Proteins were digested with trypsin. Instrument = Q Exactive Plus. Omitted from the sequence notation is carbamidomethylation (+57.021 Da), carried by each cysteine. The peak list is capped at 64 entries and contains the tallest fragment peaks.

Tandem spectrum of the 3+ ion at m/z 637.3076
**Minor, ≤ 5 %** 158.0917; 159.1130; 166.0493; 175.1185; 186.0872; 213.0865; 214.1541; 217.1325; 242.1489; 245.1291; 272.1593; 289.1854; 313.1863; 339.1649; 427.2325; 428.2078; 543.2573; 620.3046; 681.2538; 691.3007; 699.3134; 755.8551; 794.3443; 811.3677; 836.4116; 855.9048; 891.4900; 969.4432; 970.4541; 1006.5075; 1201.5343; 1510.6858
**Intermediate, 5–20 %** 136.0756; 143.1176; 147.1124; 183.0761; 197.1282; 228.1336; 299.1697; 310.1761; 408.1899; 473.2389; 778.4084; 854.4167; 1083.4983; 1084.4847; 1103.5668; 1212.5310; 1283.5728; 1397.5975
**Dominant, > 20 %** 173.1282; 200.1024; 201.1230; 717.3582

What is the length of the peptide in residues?
It has 16 residues.

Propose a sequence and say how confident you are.
SIAQLNAENDHPFYYK - 99%

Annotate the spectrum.
y1: 147.1124
y2: 310.1761
y3: 473.2389
y4: 620.3046
y5: 717.3582
y6: 854.4167
y7: 969.4432
y8: 1083.4983
y9: 1212.5310
y10: 1283.5728
y11: 1397.5975
y11++: 699.3134
y12: 1510.6858
y12++: 755.8551
b2: 201.1230
b3: 272.1593
y13-NH3++: 811.3677
a2: 173.1282
NA-CO internal: 158.0917
NA internal: 186.0872
AQ internal: 200.1024
QL-CO internal: 214.1541
PF-CO internal: 217.1325
LN internal: 228.1336
QL internal: 242.1489
PF internal: 245.1291
LNA internal: 299.1697
IAQ internal: 313.1863
PFY internal: 408.1899
imm(Y): 136.0756
y7 M+1: 970.4541

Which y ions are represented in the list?
y1, y2, y3, y4, y5, y6, y7, y8, y9, y10, y11 and y12.

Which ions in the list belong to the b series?
b2 and b3.